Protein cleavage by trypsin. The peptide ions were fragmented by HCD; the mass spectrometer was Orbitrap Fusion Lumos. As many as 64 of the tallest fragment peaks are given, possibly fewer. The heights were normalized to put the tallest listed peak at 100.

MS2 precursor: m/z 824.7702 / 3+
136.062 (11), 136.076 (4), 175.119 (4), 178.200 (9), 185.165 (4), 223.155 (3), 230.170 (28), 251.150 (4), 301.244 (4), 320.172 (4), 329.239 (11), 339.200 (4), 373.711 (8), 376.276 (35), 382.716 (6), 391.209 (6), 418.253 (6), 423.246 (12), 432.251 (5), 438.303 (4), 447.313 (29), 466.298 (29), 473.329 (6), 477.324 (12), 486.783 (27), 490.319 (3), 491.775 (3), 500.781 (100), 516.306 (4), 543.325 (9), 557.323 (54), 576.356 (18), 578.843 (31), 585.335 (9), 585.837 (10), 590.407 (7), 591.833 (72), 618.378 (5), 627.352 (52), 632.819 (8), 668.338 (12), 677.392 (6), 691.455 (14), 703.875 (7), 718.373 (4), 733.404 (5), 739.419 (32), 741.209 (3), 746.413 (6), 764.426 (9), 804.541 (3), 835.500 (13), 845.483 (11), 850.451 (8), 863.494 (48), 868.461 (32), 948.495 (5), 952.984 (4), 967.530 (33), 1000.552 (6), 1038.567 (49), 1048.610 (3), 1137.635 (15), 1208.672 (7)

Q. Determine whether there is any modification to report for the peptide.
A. Reportable modification: yes; a TMT 6/10/11-plex tag on the N-terminus, trioxidation on C9 and a TMT 6/10/11-plex tag on K18.

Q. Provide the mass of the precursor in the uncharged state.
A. Applying (m/z − 1.00728) × 3 yields 2471.289 Da.

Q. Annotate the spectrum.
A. 376.28 (y1) | 447.31 (y2) | 576.36 (y3) | 739.42 (y4) | 868.46 (y5) | 967.53 (y6) | 1038.57 (y7) | 1137.64 (y8) | 1208.67 (y9) | 329.24 (b1) | 466.30 (b2) | 677.39 (b4) | 339.20 (b4++) | 764.43 (b5) | 382.72 (b5++) | 863.49 (b6) | 432.25 (b6++) | 1000.55 (b7) | 500.78 (b7++) | 557.32 (b8++) | 632.82 (b9++) | 668.34 (b10++) | 850.45 (y5-H2O) | 746.41 (b5-H2O) | 373.71 (b5-H2O++) | 845.48 (b6-H2O) | 423.25 (b6-H2O++) | 491.78 (b7-H2O++) | 301.24 (a1) | 438.30 (a2) | 835.50 (a6) | 223.16 (internal HI-CO) | 251.15 (internal HI) | 136.08 (imm. Y) | 230.17 (intact tag)

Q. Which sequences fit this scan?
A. (+229.16)-VHPNSVHIC(+47.98)AVAVEYEAK(+229.16)
Est. probability: 0.90
Close rivals: n/a

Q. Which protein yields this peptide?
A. NADPH--cytochrome P450 reductase (Por, P37040), residues 464 to 481.

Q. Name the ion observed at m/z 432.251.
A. The ion b6++ accounts for m/z 432.251: the first 6 residues (VHPNSV), charge 2+.

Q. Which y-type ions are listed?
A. y1, y2, y3, y4, y5, y6, y7, y8 and y9.

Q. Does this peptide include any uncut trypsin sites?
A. No missed sites.